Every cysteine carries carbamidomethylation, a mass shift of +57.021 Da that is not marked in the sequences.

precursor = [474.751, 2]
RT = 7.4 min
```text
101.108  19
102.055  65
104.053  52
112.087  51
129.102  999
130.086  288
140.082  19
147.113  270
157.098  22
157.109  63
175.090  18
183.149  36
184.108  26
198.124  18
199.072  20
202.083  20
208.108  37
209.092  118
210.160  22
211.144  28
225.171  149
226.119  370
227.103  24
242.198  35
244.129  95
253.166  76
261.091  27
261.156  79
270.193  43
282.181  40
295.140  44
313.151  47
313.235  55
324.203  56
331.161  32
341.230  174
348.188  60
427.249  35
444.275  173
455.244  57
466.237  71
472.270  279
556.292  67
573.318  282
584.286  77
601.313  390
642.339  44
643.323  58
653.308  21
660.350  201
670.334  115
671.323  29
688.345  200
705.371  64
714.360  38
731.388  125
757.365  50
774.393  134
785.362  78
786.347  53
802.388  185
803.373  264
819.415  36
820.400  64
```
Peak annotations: {"y1-H2O": 129.10, "b5": 601.31, "y1-NH3": 130.09, "a5": 573.32, "b4": 472.27, "y1": 147.11, "a6": 660.35, "b6": 688.35, "b7": 802.39, "b3": 341.23, "a4": 444.28, "a7": 774.39, "b6-H2O": 670.33, "y2-NH3": 244.13, "y2": 261.16, "b7-NH3": 785.36, "b5-NH3": 584.29, "b2-NH3": 253.17, "p-NH3++": 466.24, "imm E": 102.06, "y3": 348.19, "b4-NH3": 455.24, "b3-NH3": 324.20, "a3": 313.24, "imm M": 104.05, "imm R-NH3": 112.09, "b2": 270.19, "a2": 242.20, "y3-NH3": 331.16, "b6-NH3": 671.32, "internal-ME": 261.09, "internal-SN": 202.08, "imm K": 101.11}
Sequences that fit:
1) RLAMESNK [0.99]
Modified residues: none
Calculated mass: 947.4859 Da
Bonds covered: 6 of 7
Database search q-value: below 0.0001
Source protein: Harmonin (Ush1c, Q9ES64)
Protein positions: 322-329
Measured neutral mass: 947.487 Da

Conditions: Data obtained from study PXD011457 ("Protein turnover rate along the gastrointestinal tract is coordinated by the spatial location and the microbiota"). Species of origin: Mus musculus. The sample: fraction: SAX fraction pH 11. The protease used was trypsin. Tandem mass spectra were obtained by HCD.